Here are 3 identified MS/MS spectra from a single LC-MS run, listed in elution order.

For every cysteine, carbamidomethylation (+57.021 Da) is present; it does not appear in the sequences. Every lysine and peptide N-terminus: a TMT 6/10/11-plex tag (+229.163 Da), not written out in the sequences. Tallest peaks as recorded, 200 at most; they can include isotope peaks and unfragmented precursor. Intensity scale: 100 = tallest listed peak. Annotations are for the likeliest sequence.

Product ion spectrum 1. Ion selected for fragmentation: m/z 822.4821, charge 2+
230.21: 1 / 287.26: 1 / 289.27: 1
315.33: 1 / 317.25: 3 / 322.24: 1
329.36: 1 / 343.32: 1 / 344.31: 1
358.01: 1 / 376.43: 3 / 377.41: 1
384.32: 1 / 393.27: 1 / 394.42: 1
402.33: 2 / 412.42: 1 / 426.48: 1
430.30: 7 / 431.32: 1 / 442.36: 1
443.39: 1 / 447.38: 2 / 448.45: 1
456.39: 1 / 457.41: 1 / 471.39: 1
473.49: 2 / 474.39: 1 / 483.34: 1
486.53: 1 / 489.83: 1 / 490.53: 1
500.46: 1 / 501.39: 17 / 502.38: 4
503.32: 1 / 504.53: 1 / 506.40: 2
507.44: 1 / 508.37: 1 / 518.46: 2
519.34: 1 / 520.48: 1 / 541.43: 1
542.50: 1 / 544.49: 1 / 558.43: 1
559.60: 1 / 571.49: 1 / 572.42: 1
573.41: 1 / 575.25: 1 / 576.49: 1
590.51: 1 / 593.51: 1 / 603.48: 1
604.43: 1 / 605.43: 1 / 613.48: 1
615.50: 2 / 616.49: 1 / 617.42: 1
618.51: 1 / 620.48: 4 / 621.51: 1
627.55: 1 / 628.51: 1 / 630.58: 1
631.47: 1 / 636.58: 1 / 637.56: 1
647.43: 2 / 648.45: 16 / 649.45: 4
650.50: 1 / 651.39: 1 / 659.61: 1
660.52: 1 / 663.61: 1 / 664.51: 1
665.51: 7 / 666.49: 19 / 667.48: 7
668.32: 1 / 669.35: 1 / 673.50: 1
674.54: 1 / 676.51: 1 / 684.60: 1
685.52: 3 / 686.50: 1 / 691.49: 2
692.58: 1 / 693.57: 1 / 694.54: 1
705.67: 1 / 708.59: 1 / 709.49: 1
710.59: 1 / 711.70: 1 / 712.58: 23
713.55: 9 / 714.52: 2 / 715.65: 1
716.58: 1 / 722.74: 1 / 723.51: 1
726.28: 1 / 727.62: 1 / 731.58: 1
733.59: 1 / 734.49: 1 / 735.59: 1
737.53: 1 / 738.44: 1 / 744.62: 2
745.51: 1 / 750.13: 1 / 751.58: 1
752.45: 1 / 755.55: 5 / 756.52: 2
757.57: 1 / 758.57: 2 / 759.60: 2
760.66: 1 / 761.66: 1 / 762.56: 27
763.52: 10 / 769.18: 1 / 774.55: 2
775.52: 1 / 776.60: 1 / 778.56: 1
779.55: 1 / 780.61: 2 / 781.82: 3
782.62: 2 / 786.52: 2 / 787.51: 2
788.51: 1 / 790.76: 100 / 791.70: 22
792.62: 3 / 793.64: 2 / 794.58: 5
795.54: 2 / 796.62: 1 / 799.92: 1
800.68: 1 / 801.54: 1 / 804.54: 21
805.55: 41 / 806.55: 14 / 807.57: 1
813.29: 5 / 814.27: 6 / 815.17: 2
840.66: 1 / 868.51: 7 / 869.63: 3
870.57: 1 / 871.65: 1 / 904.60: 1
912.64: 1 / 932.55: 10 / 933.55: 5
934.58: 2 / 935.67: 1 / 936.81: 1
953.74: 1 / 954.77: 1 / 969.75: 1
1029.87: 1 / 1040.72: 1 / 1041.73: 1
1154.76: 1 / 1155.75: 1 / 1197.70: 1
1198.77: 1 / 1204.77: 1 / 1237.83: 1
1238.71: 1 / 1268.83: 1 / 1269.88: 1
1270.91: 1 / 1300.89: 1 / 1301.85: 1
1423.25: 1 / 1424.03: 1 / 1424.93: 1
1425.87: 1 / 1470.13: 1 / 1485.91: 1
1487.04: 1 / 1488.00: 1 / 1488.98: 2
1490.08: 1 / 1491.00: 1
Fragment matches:
y1 +K	376.43
y2 +A	447.38
y4 +PA	615.50
y5 +P	712.58
b6	932.55
y2-NH3	430.30
y3-NH3	501.39
y1 isotope	377.41
y2-NH3 isotope	431.32
y2 isotope	448.45
y3-NH3 isotope	502.38
y4 isotope	616.49
y5 isotope	713.55
b6 isotope	933.55
Suggested sequence: LM(ox)NSQLPPAAK
Confidence in the match: 0.85
Competing matches: something else - 0.15
Modified residues: oxidation on M2 | Calculated mass: 1642.9482 Da | Precursor error: +0.9 ppm | Bonds covered: 4 of 10 | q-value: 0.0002

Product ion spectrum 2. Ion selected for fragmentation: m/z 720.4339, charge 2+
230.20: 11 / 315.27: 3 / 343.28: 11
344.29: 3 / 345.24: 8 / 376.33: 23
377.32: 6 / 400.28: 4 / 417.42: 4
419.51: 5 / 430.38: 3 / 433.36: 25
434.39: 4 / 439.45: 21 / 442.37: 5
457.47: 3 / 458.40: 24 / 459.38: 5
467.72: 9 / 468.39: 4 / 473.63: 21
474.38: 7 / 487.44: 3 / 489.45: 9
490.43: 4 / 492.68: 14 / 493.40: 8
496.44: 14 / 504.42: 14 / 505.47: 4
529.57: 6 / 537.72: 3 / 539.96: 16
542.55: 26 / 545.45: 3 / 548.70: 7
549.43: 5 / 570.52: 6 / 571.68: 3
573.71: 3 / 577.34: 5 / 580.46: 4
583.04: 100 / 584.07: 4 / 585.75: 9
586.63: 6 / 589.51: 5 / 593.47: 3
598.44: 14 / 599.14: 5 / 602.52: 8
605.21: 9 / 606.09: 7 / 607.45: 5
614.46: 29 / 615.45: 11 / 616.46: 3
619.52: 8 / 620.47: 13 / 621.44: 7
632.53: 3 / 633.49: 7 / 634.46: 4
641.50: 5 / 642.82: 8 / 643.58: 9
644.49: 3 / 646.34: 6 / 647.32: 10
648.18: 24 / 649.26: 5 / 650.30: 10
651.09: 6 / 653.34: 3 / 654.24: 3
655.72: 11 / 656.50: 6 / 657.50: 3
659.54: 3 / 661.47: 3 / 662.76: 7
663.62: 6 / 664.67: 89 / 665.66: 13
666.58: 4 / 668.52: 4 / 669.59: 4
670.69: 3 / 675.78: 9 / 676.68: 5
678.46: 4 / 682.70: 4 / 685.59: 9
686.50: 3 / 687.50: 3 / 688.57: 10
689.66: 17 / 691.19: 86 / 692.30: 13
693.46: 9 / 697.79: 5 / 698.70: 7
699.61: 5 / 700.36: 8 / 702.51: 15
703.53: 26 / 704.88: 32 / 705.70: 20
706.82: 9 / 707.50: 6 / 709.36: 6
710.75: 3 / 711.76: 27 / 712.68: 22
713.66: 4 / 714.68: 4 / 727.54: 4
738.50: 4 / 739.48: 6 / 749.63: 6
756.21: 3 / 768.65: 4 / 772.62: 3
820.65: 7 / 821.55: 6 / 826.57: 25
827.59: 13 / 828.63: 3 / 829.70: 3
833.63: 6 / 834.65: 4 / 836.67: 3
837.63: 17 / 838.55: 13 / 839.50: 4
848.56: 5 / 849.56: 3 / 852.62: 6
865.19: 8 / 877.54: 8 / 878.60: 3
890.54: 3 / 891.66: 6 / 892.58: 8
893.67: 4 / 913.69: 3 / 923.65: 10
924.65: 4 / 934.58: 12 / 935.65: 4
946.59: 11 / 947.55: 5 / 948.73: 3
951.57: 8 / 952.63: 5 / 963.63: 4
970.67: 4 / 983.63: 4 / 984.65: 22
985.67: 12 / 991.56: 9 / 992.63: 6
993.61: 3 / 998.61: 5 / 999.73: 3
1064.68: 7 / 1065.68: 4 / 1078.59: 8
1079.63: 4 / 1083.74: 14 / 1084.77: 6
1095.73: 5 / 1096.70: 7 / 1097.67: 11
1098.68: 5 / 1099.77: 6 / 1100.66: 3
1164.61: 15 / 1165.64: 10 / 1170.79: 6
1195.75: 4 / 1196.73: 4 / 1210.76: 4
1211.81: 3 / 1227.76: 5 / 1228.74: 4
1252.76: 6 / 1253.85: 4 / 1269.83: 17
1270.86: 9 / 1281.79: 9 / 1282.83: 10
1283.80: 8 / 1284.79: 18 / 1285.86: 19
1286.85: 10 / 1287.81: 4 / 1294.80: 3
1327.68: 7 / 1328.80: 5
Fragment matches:
y1 +K	376.33
y2 +L	489.45
y3 +I	602.52
y7	1095.73
b1 +D	345.24
b3 +FQ	620.47
b4 +A	691.19
b6 +FI	951.57
b7 +L	1064.68
b6-NH3	934.58
p-H2O^2+	711.76
y1 isotope	377.32
y2 isotope	490.43
b4 isotope	692.30
b6-NH3 isotope	935.65
b6 isotope	952.63
b7 isotope	1065.68
Suggested sequence: DFQAFILK
Confidence in the match: 0.99
Modified residues: only the fixed ones | Calculated mass: 1438.8590 Da | Precursor error: -4.0 ppm | Bonds covered: 6 of 7 | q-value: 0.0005

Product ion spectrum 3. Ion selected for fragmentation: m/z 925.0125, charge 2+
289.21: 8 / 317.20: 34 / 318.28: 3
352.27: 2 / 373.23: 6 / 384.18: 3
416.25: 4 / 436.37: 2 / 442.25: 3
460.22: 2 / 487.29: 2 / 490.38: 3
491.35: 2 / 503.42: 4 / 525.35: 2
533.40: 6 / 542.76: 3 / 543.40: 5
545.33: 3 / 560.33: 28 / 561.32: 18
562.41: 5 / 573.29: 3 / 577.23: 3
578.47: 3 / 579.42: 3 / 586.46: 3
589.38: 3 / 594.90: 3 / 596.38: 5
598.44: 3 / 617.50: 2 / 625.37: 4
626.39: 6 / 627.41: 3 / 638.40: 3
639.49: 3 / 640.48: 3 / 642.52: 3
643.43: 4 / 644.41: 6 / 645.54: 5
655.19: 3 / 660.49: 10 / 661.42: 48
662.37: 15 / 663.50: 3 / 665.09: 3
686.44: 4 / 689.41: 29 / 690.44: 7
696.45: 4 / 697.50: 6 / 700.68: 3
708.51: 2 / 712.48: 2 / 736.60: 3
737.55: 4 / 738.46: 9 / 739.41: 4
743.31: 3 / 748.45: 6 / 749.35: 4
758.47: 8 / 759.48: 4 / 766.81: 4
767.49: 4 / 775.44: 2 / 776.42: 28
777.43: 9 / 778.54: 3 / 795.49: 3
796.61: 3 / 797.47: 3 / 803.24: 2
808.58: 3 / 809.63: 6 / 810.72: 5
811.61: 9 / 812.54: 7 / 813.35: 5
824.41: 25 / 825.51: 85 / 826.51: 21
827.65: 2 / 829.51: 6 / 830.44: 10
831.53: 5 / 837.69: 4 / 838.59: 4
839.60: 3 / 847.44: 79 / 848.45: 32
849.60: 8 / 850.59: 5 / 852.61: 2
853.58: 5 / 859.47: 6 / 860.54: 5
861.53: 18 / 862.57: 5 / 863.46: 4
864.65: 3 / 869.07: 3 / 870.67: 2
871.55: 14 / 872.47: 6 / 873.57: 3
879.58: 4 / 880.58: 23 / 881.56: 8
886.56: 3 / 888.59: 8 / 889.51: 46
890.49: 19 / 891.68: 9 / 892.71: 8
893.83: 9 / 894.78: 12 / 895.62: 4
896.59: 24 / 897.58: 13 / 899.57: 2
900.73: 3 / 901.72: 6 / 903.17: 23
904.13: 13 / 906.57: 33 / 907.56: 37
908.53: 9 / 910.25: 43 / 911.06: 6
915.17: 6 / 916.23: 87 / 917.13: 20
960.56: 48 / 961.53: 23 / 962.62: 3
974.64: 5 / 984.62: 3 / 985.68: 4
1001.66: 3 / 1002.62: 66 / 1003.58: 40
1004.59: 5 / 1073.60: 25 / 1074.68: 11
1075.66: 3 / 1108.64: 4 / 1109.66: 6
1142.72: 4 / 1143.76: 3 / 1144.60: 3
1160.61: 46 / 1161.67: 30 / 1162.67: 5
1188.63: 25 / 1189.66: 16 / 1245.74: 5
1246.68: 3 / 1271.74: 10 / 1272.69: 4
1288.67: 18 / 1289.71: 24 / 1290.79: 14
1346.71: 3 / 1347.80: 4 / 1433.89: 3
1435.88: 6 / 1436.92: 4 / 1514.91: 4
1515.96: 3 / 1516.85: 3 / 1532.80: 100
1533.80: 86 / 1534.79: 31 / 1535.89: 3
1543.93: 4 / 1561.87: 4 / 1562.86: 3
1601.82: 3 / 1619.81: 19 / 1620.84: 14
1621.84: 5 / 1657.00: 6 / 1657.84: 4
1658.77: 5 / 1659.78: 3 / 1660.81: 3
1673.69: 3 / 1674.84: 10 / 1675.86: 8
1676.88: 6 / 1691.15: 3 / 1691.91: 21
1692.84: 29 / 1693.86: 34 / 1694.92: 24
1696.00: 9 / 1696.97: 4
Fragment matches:
y3 +QLR	416.25
y5 +GS	560.33
y6 +T	661.42
y7 +W	847.44
y8 +L	960.56
y9 +L	1073.60
y10 +S	1160.61
y11 +Q	1288.67
y12 +F	1435.88
y13 +P	1532.80
b1 +S	317.20
b3 +PF	561.32
b4 +Q	689.41
b5 +S	776.42
b6 +L	889.51
b7 +L	1002.62
b8 +W	1188.63
b9 +T	1289.71
b10 +G	1346.71
b12 +SQ	1561.87
b13 +L	1674.84
y7-NH3	830.44
b6-H2O	871.55
b7-H2O	984.62
b9-H2O	1271.74
b13-H2O	1657.00
a1	289.21
a3	533.40
a5	748.45
a6	861.53
p-H2O^2+	916.23
b3 isotope	562.41
y6 isotope	662.37
b4 isotope	690.44
b5 isotope	777.43
y7-NH3 isotope	831.53
y7 isotope	848.45
b6 isotope	890.49
y8 isotope	961.53
b7 isotope	1003.58
y9 isotope	1074.68
y10 isotope	1161.67
b8 isotope	1189.66
b9 isotope	1290.79
y12 isotope	1436.92
y13 isotope	1533.80
b12 isotope	1562.86
b13 isotope	1675.86
Suggested sequence: SPFQSLLWTGSQLR
Confidence in the match: 0.99
Modified residues: only the fixed ones | Calculated mass: 1848.0097 Da | Precursor error: +0.4 ppm | Bonds covered: 13 of 13 | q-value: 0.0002

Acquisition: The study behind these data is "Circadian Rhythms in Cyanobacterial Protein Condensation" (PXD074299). The sample derives from Synechococcus elongatus PCC 7942 = FACHB-805. Sample details: strain: PCC 7942; time: dusk; extract: insoluble pellet fraction. The enzyme used for digestion was trypsin. The fragmentation method was CID, and the measurements were made on Orbitrap Fusion Lumos. Fragment m/z values are accurate only to about 0.5.